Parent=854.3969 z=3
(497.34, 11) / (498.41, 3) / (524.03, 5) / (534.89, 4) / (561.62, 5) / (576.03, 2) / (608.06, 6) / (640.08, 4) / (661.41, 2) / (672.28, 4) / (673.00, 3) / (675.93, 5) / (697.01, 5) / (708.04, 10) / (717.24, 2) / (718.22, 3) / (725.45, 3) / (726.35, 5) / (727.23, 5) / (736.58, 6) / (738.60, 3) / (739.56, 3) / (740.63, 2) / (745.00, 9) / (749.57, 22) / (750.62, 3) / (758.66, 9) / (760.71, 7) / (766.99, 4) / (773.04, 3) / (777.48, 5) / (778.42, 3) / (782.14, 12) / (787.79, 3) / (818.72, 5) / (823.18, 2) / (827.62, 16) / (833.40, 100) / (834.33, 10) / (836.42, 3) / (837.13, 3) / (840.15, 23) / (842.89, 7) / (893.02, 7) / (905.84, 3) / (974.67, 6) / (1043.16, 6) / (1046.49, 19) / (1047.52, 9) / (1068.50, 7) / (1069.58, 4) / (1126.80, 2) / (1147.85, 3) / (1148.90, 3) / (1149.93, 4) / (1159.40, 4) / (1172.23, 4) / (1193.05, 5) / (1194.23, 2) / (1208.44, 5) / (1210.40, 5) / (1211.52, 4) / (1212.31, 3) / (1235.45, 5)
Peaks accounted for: b13-H2O²⁺ at 749.57, y10 at 1046.49, b12²⁺ at 708.04, y20³⁺ at 745.00, b13²⁺ at 758.66, y10 iso1 at 1047.52, y19²⁺ at 1043.16
ID: SIEM(ox)HHEQLAEATPGDNVGFNVK plus a sodium ion in place of a proton (+21.982 Da), site not determined, 0.40; another sequence or form, 0.60

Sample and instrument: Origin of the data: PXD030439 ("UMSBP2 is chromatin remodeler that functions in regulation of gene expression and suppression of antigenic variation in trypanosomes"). Sampled organism(s): Trypanosoma brucei. Sample details: material: cell lysate; treatment: affinity pull-down with TbUMSBP2 bait; extract: high-salt eluate, SDS-PAGE gel band, tryptic digest. The protease here was trypsin. Acquisition: CID on LTQ Orbitrap. Expect fragment mass errors of up to 0.5 m/z.